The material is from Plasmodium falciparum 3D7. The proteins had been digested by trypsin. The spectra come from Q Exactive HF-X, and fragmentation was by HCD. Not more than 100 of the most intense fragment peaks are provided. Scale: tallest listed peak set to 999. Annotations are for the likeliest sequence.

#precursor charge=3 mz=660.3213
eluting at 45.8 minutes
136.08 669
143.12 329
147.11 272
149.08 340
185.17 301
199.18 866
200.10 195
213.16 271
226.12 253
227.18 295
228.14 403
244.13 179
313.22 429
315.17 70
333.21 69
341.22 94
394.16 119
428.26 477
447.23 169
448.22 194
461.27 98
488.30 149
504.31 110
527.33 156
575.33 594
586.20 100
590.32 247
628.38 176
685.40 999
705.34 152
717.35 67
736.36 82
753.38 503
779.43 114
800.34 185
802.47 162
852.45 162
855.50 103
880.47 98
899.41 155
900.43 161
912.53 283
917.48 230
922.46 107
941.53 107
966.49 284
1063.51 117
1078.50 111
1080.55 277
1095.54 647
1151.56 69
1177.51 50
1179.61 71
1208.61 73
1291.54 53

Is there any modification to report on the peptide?
No, nothing to report.

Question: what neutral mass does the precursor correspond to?
That works out to 1977.942 Da: (m/z − 1.00728) × 3.

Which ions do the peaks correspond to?
136.08	Y immonium
147.11	y1+
226.12	b2-H2O+
244.13	b2+
315.17	NLS internal
394.16	TYE internal
488.30	y4+
575.33	y5+
590.32	y10++
736.36	y12++
800.34	b6+
802.47	y7+
899.41	b7+
917.48	y8+
1063.51	y9-NH3+
1080.55	y9+
1177.51	b9+
1179.61	y10+
1291.54	b10+

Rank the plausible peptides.
DKTYEYVYDNLSANRK
Reliability: near certain, 99%

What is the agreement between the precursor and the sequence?
The computed m/z is 660.3217; the error is therefore -0.6 ppm.

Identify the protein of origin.
Uncharacterized protein (PF3D7_1410700, Q8ILY8), residues 268 to 283.

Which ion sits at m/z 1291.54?
m/z 1291.54 corresponds to b10+, i.e. the first 10 residues (DKTYEYVYDN), charge 1+.